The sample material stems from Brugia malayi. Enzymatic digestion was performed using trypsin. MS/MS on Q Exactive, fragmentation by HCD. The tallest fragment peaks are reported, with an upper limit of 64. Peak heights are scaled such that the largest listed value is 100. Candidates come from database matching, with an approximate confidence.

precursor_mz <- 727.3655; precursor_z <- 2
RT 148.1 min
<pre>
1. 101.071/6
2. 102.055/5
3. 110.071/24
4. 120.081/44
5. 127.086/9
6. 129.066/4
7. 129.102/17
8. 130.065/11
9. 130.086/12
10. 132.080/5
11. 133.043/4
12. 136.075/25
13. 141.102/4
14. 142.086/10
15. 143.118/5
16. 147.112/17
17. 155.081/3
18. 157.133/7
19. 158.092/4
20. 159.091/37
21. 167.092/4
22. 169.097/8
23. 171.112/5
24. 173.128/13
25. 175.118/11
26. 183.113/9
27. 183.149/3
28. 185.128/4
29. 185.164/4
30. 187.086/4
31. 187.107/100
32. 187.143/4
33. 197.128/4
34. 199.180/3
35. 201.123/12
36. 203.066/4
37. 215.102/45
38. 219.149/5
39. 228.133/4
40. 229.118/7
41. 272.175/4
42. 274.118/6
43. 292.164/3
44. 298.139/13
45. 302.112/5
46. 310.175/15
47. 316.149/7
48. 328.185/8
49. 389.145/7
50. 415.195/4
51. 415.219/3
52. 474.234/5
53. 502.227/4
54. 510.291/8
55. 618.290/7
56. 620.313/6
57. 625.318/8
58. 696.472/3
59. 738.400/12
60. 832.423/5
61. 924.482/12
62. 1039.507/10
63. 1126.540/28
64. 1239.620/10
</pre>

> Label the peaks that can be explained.
147.112 y1 | 310.175 y2 | 510.291 y4 | 625.318 y5 | 738.400 y6 | 924.482 y7 | 1039.507 y8 | 1126.540 y9 | 1239.620 y10 | 620.313 y10^2+ | 215.102 b2 | 328.185 b3 | 415.219 b4 | 129.102 y1-H2O | 130.086 y1-NH3 | 292.164 y2-H2O | 187.107 a2 | 173.128 internal-LS-CO | 183.113 internal-LS-H2O | 201.123 internal-LS | 203.066 internal-SD | 229.118 internal-LD | 274.118 internal-DW-CO | 298.139 internal-LSD-H2O | 302.112 internal-DW | 316.149 internal-LSD | 389.145 internal-SDW | 415.195 internal-DWL | 502.227 internal-LSDW | 136.075 imm Y | 159.091 imm W

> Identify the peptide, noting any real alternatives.
DVLSDWLDSLYK (99%)

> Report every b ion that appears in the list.
b2, b3 and b4.

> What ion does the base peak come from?
m/z 187.107, ion a2, the first 2 residues (DV), charge 1+, minus CO.

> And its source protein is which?
Cysteine--tRNA ligase, cytoplasmic (Bm6337, A0A1I9G7K9), residues 200 to 211; the same sequence is also encoded elsewhere (other genes: 1).

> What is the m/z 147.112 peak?
The m/z 147.112 peak is y1, meaning the last residue (K), charge 1+.